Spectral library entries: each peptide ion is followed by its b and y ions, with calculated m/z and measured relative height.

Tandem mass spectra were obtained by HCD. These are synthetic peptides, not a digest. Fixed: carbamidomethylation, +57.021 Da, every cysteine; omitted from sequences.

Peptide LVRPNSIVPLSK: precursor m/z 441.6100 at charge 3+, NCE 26
147.113 3 = y1 | 213.160 5 = b2 | 222.644 21 = y4(2+) | 234.145 29 = y2 | 272.179 5 = y5(2+) | 290.682 2 = b5(2+) |
334.198 12 = b6(2+) | 347.229 7 = y3 | 369.261 4 = b3 | 390.740 4 = b7(2+) | 440.274 2 = b8(2+) | 444.282 100 = y4 |
477.785 2 = y9(2+) | 543.350 44 = y5 | 555.835 39 = y10(2+) | 580.357 10 = b5 | 605.369 48 = y11(2+) | 656.434 4 = y6 |
667.389 66 = b6 | 743.466 2 = y7 | 780.473 41 = b7 | 879.541 7 = b8 | 976.594 2 = b9

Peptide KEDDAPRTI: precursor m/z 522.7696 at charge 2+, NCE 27
233.150 2 = y2 | 258.145 9 = b2 | 373.172 12 = b3 | 406.698 5 = b7(2+) | 486.303 28 = y4 | 488.199 22 = b4 |
557.341 55 = y5 | 559.236 6 = b5 | 672.367 28 = y6 | 787.394 85 = y7 | 916.437 100 = y8

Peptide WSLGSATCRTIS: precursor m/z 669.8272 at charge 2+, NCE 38
106.050 9 = y1 | 274.119 33 = b2 | 476.283 8 = y4 | 636.313 15 = y5 | 737.361 33 = y6 | 808.398 36 = y7 |
895.430 30 = y8 | 952.452 100 = y9 | 1065.536 58 = y10 | 1152.568 51 = y11

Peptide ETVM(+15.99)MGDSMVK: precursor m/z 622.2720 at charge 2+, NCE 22
147.113 30 = y1 | 231.098 11 = b2 | 246.181 13 = y2 | 330.166 7 = b3 | 377.222 4 = y3 | 457.693 53 = y8(2+) |
464.254 16 = y4 | 477.201 9 = b4 | 507.227 66 = y9(2+) | 557.751 8 = y10(2+) | 579.281 10 = y5 | 608.242 5 = b5 |
636.302 100 = y6 | 767.343 89 = y7 | 780.290 1 = b7 | 914.378 63 = y8 | 998.363 1 = b9 | 1013.446 19 = y9 |
1097.431 4 = b10

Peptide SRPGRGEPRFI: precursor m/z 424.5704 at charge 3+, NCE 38
132.102 44 = y1 | 244.140 44 = b2 | 266.666 6 = y4(2+) | 277.662 21 = b5(2+) | 279.170 12 = y2 | 306.172 12 = b6(2+) |
370.694 100 = b7(2+) | 398.215 12 = b4 | 435.271 4 = y3 | 466.259 15 = y8(2+) | 514.785 100 = y9(2+) | 532.324 100 = y4 |
611.337 6 = b6 | 661.367 2 = y5 | 718.388 13 = y6 | 837.433 4 = b8

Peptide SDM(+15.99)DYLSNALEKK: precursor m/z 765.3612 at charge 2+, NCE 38
147.113 35 = y1 | 203.066 30 = b2 | 275.208 58 = y2 | 350.102 28 = b3 | 404.250 25 = y3 | 465.129 52 = b4 |
517.334 24 = y4 | 588.372 18 = y5 | 702.414 17 = y6 | 789.446 100 = y7 | 902.531 64 = y8 | 1065.594 45 = y9 |
1180.621 24 = y10

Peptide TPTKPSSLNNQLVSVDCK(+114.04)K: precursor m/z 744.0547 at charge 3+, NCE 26
147.113 7 = y1 | 199.108 6 = b2 | 389.251 4 = y2 | 428.250 9 = b4 | 475.242 6 = y7(2+) | 520.772 12 = b10(2+) |
531.784 4 = y8(2+) | 549.281 13 = y3 | 584.801 51 = b11(2+) | 641.344 35 = b12(2+) | 664.308 26 = y4 | 690.878 12 = b13(2+) |
763.377 16 = y5 | 812.451 6 = b8 | 850.409 91 = y6 | 901.957 19 = y15(2+) | 926.494 13 = b9 | 949.477 100 = y7 |
1040.537 8 = b10 | 1062.561 34 = y8 | 1168.596 9 = b11 | 1281.680 6 = b12

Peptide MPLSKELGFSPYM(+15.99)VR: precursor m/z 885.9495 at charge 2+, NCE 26
175.119 14 = y1 | 342.185 29 = b3 | 429.217 14 = b4 | 557.312 29 = b5 | 681.339 43 = y5 | 686.354 43 = b6 |
715.361 43 = y12(2+) | 768.371 57 = y6 | 771.903 29 = y13(2+) | 799.438 57 = b7 | 820.429 57 = y14(2+) | 856.460 14 = b8 |
915.439 29 = y7 | 972.461 100 = y8 | 1003.528 43 = b9 | 1085.545 57 = y9 | 1090.560 14 = b10 | 1214.587 71 = y10 |
1429.714 29 = y12

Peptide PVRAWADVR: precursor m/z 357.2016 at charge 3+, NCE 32
175.119 24 = y1 | 177.118 2 = b3(2+) | 197.128 2 = b2 | 274.187 100 = y2 | 305.677 2 = b5(2+) | 353.230 6 = b3 |
389.214 9 = y3 | 398.709 2 = b7(2+) | 424.267 4 = b4 | 437.238 3 = y7(2+) | 460.251 7 = y4 | 486.772 18 = y8(2+) |
610.346 3 = b5 | 646.331 3 = y5 | 717.368 7 = y6 | 796.410 1 = b7

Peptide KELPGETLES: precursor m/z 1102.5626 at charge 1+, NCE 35
235.092 4 = y2 | 258.145 7 = b2 | 348.177 1 = y3 | 371.229 23 = b3 | 449.224 3 = y4 | 468.282 3 = b4 |
525.303 5 = b5 | 654.346 21 = b6 | 732.341 100 = y7 | 755.393 18 = b7 | 845.425 21 = y8 | 868.477 14 = b8 |
997.520 13 = b9